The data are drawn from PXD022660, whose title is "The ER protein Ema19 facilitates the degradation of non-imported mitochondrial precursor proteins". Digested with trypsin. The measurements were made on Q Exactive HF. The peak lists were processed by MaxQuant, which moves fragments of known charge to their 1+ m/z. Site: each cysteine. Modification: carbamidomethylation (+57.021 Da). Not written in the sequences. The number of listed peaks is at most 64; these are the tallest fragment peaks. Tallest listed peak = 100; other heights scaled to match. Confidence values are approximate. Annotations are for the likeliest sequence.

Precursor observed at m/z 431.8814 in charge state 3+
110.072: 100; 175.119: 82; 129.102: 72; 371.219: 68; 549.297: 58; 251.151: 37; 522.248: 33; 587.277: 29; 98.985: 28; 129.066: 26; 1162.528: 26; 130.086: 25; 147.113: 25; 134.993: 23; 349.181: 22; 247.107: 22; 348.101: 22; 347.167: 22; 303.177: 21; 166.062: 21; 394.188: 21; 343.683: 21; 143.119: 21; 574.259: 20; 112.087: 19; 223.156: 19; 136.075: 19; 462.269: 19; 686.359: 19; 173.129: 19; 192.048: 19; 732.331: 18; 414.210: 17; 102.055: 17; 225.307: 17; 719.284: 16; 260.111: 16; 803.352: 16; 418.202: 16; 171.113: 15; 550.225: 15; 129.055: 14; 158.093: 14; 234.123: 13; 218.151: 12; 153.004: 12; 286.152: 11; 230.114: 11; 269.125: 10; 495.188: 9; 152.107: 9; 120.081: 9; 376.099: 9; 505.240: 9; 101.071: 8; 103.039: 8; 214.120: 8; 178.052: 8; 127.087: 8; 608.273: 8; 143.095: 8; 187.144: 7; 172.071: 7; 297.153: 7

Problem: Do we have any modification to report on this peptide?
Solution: No.

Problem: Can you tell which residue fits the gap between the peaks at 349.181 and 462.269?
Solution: That is a gap of 113.088, so it matches leucine or isoleucine (L/I) (residue mass 113.084).

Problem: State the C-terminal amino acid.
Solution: Arginine (R).

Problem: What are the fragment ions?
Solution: 175.119 y1 | 349.181 y3 | 462.269 y4 | 549.297 y5 | 686.359 y6 | 343.683 y6^2+ | 522.248 y10^2+ | 394.188 y11^3+ | 251.151 b2 | 158.093 y1-NH3 | 1162.528 y11-H2O | 223.156 a2 | 101.071 Q immonium | 110.072 H immonium | 112.087 R-NH3 immonium

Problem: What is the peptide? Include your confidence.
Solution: LHGDGQHSISSR - almost certain, 99%